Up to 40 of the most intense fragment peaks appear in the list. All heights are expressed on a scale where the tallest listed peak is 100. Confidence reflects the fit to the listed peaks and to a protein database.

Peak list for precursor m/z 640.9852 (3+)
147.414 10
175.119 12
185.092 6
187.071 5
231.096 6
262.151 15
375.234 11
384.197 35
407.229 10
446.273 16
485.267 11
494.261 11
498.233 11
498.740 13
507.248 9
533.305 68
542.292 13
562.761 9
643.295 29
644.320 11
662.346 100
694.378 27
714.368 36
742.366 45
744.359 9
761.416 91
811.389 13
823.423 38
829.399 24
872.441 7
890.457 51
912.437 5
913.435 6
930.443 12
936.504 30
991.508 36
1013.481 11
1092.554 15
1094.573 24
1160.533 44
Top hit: WRGENVSTTEVESAISR, secure, 99%
PTMs: none; Formula: C80H129N25O30; Calculated monoisotopic mass: 1919.9337 Da; Precursor mass error: +0.0 ppm; Matched intensity: 71%; Bonds covered: 12 of 16; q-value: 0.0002; Residues the ladder does not order: W1-N5
What each peak is: 662.346 y(6) | 761.416 y(7) | 533.305 y(5) | 890.457 y(8) | 742.366 b(6) | 1160.533 b(10) | 991.508 y(9) | 714.368 a(6) | 643.295 b(5) | 829.399 b(7) | 446.273 y(4) | 1092.554 y(10) | 262.151 y(2) | 811.389 b(7)-H2O | 175.119 y(1) | 930.443 b(8) | 375.234 y(3) | 1013.481 b(9)-H2O | 507.248 b(9)-H2O^2 | 872.441 y(8)-H2O | 231.096 int. TE | 913.435 b(8)-H2O isotope | 187.071 int. GE | 912.437 b(8)-H2O

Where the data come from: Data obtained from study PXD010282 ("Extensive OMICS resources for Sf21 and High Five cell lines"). Organisms in this study: Spodoptera frugiperda and Trichoplusia ni. Sample conditions: strain: High Five; material: cells; extract: tryptic peptides, high pH reversed-phase prefractionated; method: MaxQuant Andromeda peak list, HCD FTMS. Enzyme used for proteolysis: trypsin. The software merged each recognised isotope cluster into one peak at charge 1.